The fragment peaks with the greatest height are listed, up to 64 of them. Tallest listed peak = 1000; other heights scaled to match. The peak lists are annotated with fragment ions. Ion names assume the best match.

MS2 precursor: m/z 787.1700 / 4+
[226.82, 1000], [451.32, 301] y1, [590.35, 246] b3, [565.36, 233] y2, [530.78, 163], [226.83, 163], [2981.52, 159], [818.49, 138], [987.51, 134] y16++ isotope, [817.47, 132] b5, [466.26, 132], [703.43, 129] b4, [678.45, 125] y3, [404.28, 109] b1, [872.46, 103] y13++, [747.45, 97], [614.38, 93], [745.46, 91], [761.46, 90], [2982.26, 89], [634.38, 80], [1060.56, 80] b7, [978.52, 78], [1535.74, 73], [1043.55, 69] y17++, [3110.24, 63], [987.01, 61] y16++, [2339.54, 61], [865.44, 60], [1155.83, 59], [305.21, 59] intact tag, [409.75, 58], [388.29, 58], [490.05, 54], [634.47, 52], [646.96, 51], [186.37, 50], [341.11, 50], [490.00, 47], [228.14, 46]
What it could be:
1) (tmtpro)-VADLNNEISAASAEQTTGIQQINK(tmtpro) + a sodium ion in place of a proton (+21.982 Da) (site open), tentative, 40%
Observed mass: 3144.651 Da

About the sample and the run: Protein digestion was performed with trypsin. Spectra from Orbitrap Fusion Lumos.